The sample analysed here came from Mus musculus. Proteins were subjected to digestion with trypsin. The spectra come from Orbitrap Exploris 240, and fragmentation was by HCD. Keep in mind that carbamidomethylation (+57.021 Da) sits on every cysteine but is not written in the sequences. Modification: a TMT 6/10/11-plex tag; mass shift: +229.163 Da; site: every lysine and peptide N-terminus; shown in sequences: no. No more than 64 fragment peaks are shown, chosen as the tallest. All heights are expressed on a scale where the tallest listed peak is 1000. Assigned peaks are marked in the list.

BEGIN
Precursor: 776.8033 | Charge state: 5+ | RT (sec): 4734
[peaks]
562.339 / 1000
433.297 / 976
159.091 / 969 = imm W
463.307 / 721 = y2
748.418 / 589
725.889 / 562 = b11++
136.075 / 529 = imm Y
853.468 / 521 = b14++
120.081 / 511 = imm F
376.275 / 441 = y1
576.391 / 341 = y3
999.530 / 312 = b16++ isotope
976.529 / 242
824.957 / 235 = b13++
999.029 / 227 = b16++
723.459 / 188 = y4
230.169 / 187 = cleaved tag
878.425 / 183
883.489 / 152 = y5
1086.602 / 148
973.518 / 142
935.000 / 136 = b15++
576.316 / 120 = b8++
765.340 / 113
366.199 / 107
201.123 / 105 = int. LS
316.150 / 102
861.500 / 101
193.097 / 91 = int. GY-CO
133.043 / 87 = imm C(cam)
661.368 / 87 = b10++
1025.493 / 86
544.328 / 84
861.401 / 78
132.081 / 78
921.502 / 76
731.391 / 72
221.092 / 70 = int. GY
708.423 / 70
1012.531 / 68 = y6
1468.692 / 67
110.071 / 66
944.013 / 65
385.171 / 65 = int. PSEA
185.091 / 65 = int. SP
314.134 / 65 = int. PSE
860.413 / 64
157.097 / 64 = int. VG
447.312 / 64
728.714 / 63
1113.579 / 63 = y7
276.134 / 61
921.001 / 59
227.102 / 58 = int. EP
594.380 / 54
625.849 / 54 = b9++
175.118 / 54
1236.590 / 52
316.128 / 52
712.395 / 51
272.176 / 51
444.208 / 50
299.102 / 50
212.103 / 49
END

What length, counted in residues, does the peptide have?
Its length is 30 residues.

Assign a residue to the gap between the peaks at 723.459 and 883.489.
Peak-to-peak difference 160.030; matches cysteine (C) with carbamidomethylation, residue mass 160.031.

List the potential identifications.
DIPRVEPDVAEVVGYQWLSPSEATECFLSK, very strong

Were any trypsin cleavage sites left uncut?
Yes, 1: after R4.

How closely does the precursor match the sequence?
The computed m/z is 776.8034; the error is therefore -0.1 ppm.